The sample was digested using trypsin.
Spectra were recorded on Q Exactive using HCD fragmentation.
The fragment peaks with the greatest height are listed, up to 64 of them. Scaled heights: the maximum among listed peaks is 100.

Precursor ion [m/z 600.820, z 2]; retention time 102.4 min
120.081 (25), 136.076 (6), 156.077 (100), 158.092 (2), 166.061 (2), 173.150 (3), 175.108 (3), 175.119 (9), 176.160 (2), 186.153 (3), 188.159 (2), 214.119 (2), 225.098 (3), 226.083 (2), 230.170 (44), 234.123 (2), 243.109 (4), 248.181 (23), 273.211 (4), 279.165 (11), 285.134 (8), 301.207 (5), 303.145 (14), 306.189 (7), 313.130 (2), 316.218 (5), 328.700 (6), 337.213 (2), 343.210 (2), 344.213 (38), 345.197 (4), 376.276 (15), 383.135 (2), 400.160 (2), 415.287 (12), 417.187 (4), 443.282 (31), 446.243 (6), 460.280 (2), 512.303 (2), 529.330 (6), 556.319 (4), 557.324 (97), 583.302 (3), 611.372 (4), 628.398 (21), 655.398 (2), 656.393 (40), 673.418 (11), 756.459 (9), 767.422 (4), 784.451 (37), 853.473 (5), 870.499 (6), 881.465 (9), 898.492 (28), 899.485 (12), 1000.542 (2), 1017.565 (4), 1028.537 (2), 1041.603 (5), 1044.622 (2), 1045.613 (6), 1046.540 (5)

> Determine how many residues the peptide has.
It contains 8 residues.

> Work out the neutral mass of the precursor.
1199.625 Da, found by subtracting 1.00728 from the m/z and multiplying the difference by 2.

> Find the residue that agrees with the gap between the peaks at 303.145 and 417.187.
That is a gap of 114.042, so it matches asparagine (N) (residue mass 114.043).

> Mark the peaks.
156.077 y(1), 303.145 y(2), 417.187 y(3), 344.213 b(1), 443.282 b(2), 557.324 b(3), 656.393 b(4), 784.451 b(5), 898.492 b(6), 285.134 y(2)-H2O, 400.160 y(3)-NH3, 767.422 b(5)-NH3, 881.465 b(6)-NH3, 1028.537 b(7)-NH3, 316.218 a(1), 415.287 a(2), 529.330 a(3), 628.398 a(4), 756.459 a(5), 870.499 a(6), 214.119 int. VN, 243.109 int. QN, 120.081 immonium F, 230.170 cleaved tag

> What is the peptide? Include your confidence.
(+229.16)-NVNVQNFH
Confidence: very strong
Next best: none found

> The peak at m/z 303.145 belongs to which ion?
At m/z 303.145: y(2), corresponding to the last 2 residues (FH), charge 1+.

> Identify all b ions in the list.
b1, b2, b3, b4, b5 and b6.